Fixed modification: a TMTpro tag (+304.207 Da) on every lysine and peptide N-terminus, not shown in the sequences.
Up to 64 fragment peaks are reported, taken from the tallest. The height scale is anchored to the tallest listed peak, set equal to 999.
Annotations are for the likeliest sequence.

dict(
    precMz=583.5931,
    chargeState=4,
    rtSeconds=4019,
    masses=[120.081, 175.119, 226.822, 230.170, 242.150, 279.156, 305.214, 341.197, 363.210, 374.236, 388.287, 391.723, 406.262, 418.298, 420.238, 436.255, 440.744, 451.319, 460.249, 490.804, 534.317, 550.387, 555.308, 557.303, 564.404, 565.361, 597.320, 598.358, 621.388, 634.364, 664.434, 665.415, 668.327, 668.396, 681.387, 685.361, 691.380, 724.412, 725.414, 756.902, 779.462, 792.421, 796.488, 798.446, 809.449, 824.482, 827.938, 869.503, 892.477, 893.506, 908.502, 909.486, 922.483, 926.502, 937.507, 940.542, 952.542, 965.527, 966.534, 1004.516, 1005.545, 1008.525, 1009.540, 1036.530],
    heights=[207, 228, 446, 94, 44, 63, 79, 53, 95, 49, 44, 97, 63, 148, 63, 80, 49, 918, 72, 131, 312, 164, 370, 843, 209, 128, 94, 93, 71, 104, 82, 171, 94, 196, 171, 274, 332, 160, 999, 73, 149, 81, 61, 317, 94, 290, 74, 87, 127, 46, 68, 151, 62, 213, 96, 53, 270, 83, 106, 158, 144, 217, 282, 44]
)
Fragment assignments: 451.319 = y1, 564.404 = y2, 490.804 = b4²⁺, 534.317 = b5²⁺, 691.380 = b8²⁺, 756.902 = b9²⁺, 792.421 = b10²⁺, 827.938 = b11²⁺, 305.214 = tag ion
Proposed sequence: GDKASQADMAALIK
Probability correct: 0.99
Modified residues: only the fixed ones
Elemental formula: C83[13C]21H178N20[15N]6O30S
Calculated monoisotopic mass: 2330.3450 Da
Intensity explained: 20%
Organism: Bdellovibrio bacteriovorus
Observed mass: 2330.343 Da
Order not fixed by the main ion series: G1-A4, Q6-D8
Apparently also in the isolation window: IFVDEGPSM[Oxidation]K, charge 3, m/z 582.99; its peaks: 598.358 = y2, 664.434 = b3, 779.462 = b4, 908.502 = b5, 965.527 = b6

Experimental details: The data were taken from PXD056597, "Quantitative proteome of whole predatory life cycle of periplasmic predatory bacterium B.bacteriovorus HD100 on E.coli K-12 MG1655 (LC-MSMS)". The sample was sourced from Bdellovibrio bacteriovorus HD100. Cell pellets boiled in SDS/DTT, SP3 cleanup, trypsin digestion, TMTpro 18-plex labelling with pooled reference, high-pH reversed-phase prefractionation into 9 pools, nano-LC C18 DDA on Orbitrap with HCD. Experimental condition: strain: HD100 and K-12 MG1655; material: cell pellet; genotype: wild type; medium: Ca/HEPES buffer. The digest was prepared with trypsin. The mass spectrometer was Orbitrap Fusion Lumos.